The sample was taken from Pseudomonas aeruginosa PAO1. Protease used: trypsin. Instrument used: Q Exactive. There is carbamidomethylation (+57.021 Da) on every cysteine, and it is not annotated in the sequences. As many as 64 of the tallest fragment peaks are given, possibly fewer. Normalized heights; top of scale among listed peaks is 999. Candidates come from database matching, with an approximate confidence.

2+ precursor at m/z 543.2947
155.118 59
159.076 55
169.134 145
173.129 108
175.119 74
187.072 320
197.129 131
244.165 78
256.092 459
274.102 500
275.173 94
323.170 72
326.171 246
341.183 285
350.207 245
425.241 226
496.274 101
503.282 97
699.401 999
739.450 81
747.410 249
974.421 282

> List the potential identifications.
ADSIPVEVAGK (0.99)

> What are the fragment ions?
y3+ +AGK (275.173); y5+ +EV (503.282); y7+ +PV (699.401); y7++ (350.207); b2+ +AD (187.072); b3+ +S (274.102); b3-H2O+ (256.092); a2+ (159.076); PV-CO internal (169.134); PV internal (197.129); PVE internal (326.171); PVEV internal (425.241); PVEVA internal (496.274)